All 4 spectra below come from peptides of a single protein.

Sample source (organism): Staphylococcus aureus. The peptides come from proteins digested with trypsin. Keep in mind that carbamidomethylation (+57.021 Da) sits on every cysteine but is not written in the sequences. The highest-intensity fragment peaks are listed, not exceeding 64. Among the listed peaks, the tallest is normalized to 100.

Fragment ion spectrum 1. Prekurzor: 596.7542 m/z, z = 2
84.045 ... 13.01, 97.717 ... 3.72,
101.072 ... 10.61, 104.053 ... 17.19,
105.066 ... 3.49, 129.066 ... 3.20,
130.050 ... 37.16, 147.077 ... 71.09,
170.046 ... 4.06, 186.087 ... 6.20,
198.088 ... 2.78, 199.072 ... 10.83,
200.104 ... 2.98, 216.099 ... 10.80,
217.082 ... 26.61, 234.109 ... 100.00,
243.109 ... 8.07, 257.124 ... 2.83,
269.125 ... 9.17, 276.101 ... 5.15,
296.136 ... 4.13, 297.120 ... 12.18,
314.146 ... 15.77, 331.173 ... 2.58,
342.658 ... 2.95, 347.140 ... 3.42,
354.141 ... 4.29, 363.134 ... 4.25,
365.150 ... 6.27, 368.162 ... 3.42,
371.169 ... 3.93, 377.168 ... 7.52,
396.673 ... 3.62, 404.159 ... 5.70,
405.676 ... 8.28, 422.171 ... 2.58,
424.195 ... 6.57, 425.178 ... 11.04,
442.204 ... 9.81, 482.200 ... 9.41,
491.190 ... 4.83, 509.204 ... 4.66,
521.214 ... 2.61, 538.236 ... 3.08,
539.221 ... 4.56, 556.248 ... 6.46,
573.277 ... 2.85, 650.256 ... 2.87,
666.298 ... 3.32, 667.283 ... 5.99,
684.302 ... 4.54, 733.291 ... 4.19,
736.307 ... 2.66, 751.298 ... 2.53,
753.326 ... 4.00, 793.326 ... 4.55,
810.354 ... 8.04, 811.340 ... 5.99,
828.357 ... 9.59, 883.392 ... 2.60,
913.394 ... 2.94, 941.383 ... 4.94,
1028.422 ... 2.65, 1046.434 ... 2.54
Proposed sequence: QGGAQGGQSGMSQ - 0.99
What each peak is: imm Q-NH3 84.045 | a_1 101.072 | imm M 104.053 | y_1-H2O 129.066 | y_1-NH3 130.050 | y_1 147.077 | b_2 186.087 | AQ internal 200.104 | y_2-H2O 216.099 | y_2-NH3 217.082 | y_2 234.109 | b_3 243.109 | GAQ internal 257.124 | SGM internal 276.101 | b_4-H2O 296.136 | b_4-NH3 297.120 | b_4 314.146 | y_3-H2O 347.140 | SGMS internal 363.134 | y_3 365.150 | QGGQ internal 371.169 | y_4-H2O 404.159 | y_4 422.171 | b_5-H2O 424.195 | b_5-NH3 425.178 | b_5 442.204 | b_6-NH3 482.200 | y_5-H2O 491.190 | y_5 509.204 | b_7-H2O 538.236 | b_7-NH3 539.221 | b_7 556.248 | b_8-H2O 666.298 | b_8-NH3 667.283 | b_8 684.302 | y_8-H2O 733.291 | y_8 751.298 | b_9-H2O 753.326 | b_10-H2O 810.354 | b_10-NH3 811.340 | b_10 828.357 | b_11-H2O 941.383 | b_12-H2O 1028.422 | b_12 1046.434

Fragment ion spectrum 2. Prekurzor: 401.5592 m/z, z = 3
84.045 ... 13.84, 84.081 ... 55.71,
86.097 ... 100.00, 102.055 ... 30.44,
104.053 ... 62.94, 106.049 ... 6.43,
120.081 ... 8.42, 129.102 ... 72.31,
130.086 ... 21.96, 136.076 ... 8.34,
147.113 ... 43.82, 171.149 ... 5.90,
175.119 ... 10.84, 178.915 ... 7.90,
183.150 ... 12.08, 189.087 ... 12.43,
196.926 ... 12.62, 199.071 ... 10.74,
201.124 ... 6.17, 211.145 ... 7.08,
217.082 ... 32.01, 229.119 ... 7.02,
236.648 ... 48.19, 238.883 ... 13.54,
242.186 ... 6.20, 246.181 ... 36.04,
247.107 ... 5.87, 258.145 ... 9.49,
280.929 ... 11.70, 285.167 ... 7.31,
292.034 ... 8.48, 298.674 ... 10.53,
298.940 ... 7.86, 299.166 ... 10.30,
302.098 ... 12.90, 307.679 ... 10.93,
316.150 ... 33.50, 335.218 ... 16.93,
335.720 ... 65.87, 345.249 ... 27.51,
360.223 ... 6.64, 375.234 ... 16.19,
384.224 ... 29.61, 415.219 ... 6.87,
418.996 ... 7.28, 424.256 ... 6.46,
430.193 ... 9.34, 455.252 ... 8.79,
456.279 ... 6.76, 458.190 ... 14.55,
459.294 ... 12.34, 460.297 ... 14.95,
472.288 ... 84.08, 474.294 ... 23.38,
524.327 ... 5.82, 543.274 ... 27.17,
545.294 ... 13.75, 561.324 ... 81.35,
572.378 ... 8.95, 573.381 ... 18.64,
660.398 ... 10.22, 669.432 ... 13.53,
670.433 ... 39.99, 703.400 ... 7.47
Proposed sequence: LKDGEVSEVVK - 0.99
What each peak is: imm E-H2O 84.045 | imm K-NH3 84.081 | imm L/I 86.097 | imm E 102.055 | y_1-H2O 129.102 | y_1-NH3 130.086 | y_1 147.113 | b_2 242.186 | y_2 246.181 | DGE internal 302.098 | EVS internal 316.150 | y_3 345.249 | y_8-NH3++ 415.219 | KDGE internal 430.193 | y_4-H2O 456.279 | y_4 474.294 | b_5 543.274 | y_10++ 545.294 | y_5 561.324 | y_6 660.398

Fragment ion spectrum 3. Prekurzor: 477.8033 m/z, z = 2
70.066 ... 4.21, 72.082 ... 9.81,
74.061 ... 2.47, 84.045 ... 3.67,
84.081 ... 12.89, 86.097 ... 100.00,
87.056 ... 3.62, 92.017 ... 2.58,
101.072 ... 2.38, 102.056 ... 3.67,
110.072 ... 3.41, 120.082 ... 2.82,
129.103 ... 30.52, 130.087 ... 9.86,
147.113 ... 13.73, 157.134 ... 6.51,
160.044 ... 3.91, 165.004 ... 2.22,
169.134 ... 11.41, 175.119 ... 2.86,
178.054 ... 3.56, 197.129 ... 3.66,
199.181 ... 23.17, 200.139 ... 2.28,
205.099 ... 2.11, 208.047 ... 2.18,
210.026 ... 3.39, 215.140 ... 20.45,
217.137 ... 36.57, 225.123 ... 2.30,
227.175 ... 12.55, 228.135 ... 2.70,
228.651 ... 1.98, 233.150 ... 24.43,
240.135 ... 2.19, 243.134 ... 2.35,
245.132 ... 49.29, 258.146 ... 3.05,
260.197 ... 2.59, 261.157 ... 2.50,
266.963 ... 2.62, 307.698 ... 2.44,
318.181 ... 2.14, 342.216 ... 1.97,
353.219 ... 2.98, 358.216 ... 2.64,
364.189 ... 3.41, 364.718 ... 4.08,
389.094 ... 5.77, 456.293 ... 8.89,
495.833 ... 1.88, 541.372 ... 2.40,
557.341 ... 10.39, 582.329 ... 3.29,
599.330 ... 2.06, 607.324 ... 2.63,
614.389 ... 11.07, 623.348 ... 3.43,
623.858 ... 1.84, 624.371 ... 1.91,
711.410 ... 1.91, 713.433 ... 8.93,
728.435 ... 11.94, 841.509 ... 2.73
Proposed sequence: ILNPEKLK - 0.98
What each peak is: imm P 70.066 | imm E-H2O 84.045 | imm K-NH3 84.081 | imm L/I 86.097 | imm N 87.056 | imm E 102.056 | y_1-H2O 129.103 | y_1-NH3 130.087 | y_1 147.113 | a_2 199.181 | b_2 227.175 | y_2 260.197 | y_5++ 307.698 | y_6++ 364.718 | y_5 614.389 | y_6-NH3 711.410 | y_6 728.435 | y_7 841.509

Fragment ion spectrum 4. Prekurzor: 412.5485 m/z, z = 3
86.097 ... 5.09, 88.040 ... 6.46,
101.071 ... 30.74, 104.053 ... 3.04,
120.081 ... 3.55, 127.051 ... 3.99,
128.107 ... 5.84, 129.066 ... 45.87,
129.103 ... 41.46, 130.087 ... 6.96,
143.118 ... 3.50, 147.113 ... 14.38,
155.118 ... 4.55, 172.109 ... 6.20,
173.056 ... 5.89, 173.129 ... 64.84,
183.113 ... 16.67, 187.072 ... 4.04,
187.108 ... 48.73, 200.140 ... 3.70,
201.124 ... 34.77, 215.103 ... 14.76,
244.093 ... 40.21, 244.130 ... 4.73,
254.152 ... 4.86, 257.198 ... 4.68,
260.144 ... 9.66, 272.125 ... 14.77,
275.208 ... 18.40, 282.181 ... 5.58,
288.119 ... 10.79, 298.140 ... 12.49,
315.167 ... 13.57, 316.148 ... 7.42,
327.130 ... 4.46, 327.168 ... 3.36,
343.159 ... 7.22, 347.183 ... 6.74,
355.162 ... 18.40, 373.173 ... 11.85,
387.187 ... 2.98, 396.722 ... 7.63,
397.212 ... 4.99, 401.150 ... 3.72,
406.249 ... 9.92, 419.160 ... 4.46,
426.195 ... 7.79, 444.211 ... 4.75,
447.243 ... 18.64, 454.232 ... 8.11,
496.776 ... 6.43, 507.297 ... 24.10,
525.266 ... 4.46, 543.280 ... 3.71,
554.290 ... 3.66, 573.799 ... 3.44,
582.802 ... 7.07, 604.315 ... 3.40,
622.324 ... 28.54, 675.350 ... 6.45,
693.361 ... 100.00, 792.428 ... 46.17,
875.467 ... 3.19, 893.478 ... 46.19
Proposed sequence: AGDVTVADTMKK - 0.99
What each peak is: imm D 88.040 | a_2 101.071 | imm M 104.053 | b_2 129.066 | y_1-H2O 129.103 | y_1-NH3 130.087 | y_1 147.113 | GD internal 173.056 | VT-CO internal 173.129 | VT-H2O internal 183.113 | AD internal 187.072 | DV-CO internal 187.108 | VT internal 201.124 | DV internal 215.103 | b_3 244.093 | y_4++ 254.152 | y_2-H2O 257.198 | MK internal 260.144 | GDV internal 272.125 | y_2 275.208 | ADT internal 288.119 | DVT-H2O internal 298.140 | a_4 315.167 | DVT internal 316.148 | b_4 343.159 | y_6++ 347.183 | GDVT internal 373.173 | TVAD internal 387.187 | y_7++ 396.722 | y_3 406.249 | ADTM internal 419.160 | b_5-H2O 426.195 | b_5 444.211 | y_8++ 447.243 | y_9++ 496.776 | y_4 507.297 | b_6-H2O 525.266 | b_6 543.280 | y_10++ 554.290 | y_11-H2O++ 573.799 | y_11++ 582.802 | y_5-H2O 604.315 | y_5 622.324 | y_6-H2O 675.350 | y_6 693.361 | y_7 792.428 | y_8-H2O 875.467 | y_8 893.478

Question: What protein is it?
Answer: Foldase protein PrsA (prsA, P60747).

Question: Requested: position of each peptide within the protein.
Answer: AGDVTVADTMKK (38-49), LKDGEVSEVVK (223-233), ILNPEKLK (300-307), QGGAQGGQSGMSQ (308-320).

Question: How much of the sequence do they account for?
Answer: Residues covered: 44; residues in the protein: 320; coverage: 14%.